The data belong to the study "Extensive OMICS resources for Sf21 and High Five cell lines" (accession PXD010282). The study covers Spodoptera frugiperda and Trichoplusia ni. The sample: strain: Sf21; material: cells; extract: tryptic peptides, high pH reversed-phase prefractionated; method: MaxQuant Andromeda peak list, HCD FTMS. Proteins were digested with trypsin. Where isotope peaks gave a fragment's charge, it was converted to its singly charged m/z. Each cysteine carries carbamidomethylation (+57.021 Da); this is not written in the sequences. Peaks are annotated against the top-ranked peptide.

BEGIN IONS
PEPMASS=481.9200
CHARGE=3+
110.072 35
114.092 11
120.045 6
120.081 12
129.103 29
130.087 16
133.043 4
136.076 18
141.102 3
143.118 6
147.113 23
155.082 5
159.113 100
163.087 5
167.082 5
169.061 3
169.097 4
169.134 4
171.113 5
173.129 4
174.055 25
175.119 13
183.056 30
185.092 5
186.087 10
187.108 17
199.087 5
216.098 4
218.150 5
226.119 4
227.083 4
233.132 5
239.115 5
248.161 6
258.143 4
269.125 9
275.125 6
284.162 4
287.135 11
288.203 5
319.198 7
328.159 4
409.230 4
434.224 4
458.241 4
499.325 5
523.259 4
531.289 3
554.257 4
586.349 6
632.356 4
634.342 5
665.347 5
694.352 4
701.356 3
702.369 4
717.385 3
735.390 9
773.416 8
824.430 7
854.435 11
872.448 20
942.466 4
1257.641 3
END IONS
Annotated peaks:
147.11: y1
248.16: y2
319.20: y3
434.22: y4
634.34: y6
735.39: y7
872.45: y8
1257.64: y12
187.11: b2
258.14: b3
129.10: y1-H2O
130.09: y1-NH3
717.39: y7-H2O
854.44: y8-H2O
169.10: b2-H2O
159.11: a2
143.12: internal VA-CO
171.11: internal VA
186.09: internal AN
216.10: internal NT
239.12: internal HT
269.13: internal ANT-H2O
287.14: internal ANT
110.07: imm H
Shortlist:
  SVANTVHTTVDATK, 99%
Modified residues: none
Elemental formula: C60H102N18O23
Precursor error: +1.1 ppm
Intensity explained: 57%
Backbone bonds with an ion: 9 of 13
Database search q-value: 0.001
Stretches of unproven order: S1-V2, N4-V6, T9-V10